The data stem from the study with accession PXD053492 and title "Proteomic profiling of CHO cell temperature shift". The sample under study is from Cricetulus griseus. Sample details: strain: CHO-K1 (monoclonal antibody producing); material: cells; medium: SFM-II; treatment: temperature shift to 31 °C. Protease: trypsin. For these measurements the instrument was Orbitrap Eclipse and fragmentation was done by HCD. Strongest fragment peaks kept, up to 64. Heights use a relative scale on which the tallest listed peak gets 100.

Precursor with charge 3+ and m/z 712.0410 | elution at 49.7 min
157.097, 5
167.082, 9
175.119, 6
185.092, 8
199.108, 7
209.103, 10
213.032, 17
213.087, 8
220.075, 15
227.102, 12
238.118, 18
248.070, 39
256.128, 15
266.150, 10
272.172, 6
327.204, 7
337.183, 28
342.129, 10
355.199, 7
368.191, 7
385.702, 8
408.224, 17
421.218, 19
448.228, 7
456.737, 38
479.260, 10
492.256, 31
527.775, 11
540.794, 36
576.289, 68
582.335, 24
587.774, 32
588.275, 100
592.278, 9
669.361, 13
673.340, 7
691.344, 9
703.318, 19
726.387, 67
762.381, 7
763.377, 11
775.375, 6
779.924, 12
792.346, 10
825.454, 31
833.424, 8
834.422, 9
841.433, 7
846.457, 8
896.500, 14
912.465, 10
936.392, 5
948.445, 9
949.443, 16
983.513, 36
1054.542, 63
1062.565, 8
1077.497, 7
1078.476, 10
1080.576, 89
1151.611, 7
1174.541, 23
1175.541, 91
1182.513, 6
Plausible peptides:
#1 HAPAAQPPAAAAPSAVGSPAAAPR | 0.99
PTMs: none; Elemental formula: C93H148N30O28; Theoretical neutral mass: 2133.1079 Da; Cleavages seen: 16 of 23; Order taken from the database: H1-A2, P3-A5, P13-S14, P19-A22
Interpreted peaks:
157.097, 5 "int VG"
167.082, 9 "int PS-H2O"
175.119, 6 "y1+"
185.092, 8 "int PS"
199.108, 7 "unassigned"
209.103, 10 "b2+"
213.032, 17 "unassigned"
213.087, 8 "unassigned"
220.075, 15 "unassigned"
227.102, 12 "unassigned"
238.118, 18 "int APS-H2O"
248.070, 39 "unassigned"
256.128, 15 "int APS"
266.150, 10 "int PPA"
272.172, 6 "y2+"
327.204, 7 "unassigned"
337.183, 28 "unassigned"
342.129, 10 "unassigned"
355.199, 7 "int PSAV"
368.191, 7 "int PAAQ"
385.702, 8 "b8++"
408.224, 17 "int PPAAA"
421.218, 19 "b9++"
448.228, 7 "b5+"
456.737, 38 "b10++"
479.260, 10 "int PPAAAA"
492.256, 31 "b11++"
527.775, 11 "b12++"
540.794, 36 "y12++"
576.289, 68 "b6+"
582.335, 24 "y6+"
587.774, 32 "unassigned"
588.275, 100 "unassigned"
592.278, 9 "unassigned"
669.361, 13 "y7+"
673.340, 7 "b7+"
691.344, 9 "unassigned"
703.318, 19 "unassigned"
726.387, 67 "y8+"
762.381, 7 "unassigned"
763.377, 11 "unassigned"
775.375, 6 "unassigned"
779.924, 12 "y18++"
792.346, 10 "unassigned"
825.454, 31 "y9+"
833.424, 8 "unassigned"
834.422, 9 "unassigned"
841.433, 7 "b9+"
846.457, 8 "unassigned"
896.500, 14 "y10+"
912.465, 10 "b10+"
936.392, 5 "unassigned"
948.445, 9 "unassigned"
949.443, 16 "unassigned"
983.513, 36 "b11+"
1054.542, 63 "b12+"
1062.565, 8 "y12-H2O+"
1077.497, 7 "unassigned"
1078.476, 10 "unassigned"
1080.576, 89 "y12+"
1151.611, 7 "unassigned"
1174.541, 23 "unassigned"
1175.541, 91 "unassigned"
1182.513, 6 "unassigned"
Further peaks fit a co-eluting peptide: SC[Carbamidomethyl]PEDAAVC[Carbamidomethyl]AVDK, charge 2, m/z 711.30; its peaks: b2+ 248.070, y5+ 592.278, y6+ 691.344, y7+ 762.381, y9+ 948.445, y11+ 1174.541